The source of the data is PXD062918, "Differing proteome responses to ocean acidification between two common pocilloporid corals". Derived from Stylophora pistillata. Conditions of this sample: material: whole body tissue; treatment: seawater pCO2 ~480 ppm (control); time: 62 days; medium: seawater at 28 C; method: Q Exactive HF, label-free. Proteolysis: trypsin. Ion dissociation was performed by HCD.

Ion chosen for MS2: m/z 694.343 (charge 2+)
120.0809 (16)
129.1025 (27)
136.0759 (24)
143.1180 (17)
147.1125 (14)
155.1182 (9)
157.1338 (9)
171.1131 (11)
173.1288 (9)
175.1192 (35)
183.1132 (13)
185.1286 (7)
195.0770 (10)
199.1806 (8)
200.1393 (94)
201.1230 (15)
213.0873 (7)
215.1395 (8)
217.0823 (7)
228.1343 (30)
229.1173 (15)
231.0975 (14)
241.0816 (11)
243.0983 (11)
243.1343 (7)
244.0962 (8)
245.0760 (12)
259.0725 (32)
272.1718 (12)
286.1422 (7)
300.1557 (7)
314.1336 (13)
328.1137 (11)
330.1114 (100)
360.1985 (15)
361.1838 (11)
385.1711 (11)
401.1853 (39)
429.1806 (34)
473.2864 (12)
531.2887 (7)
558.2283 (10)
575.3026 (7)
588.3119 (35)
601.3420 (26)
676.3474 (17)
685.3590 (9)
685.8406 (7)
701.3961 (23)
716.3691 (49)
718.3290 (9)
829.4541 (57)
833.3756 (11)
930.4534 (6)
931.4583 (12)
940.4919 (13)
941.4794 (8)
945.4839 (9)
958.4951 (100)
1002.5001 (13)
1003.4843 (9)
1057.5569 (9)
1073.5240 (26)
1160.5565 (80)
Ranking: {"NISDEQLGGIADR": "very strong, 99%"}
Modifications: none; Chemical formula: C56H94N18O23; Matched intensity: 48%; Bonds covered: 9 of 12; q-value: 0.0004; Protein: Calcineurin B-likeous protein 1 (Chp1, A0A2B4RL37); Residues: 145-157; Species: Stylophora pistillata; Observed mass: 1386.671 Da; Order taken from the database: N1-I2, G9-I10, A11-D12
Fragment annotation:
int LG-CO: 143.1180
int IA-CO: 157.1338
int LG: 171.1131
int IS-CO: 173.1288
y1: 175.1192
int IS-H2O: 183.1132
int IA: 185.1286
a2: 200.1393
int IS: 201.1230
int DE-CO: 217.0823
b2: 228.1343
int DE: 245.0760
y6-NH3²⁺: 286.1422
int IAD: 300.1557
y3: 361.1838
y5: 531.2887
y6: 588.3119
y7: 701.3961
y8: 829.4541
y9-H2O: 940.4919
y9: 958.4951
y10: 1073.5240
y11: 1160.5565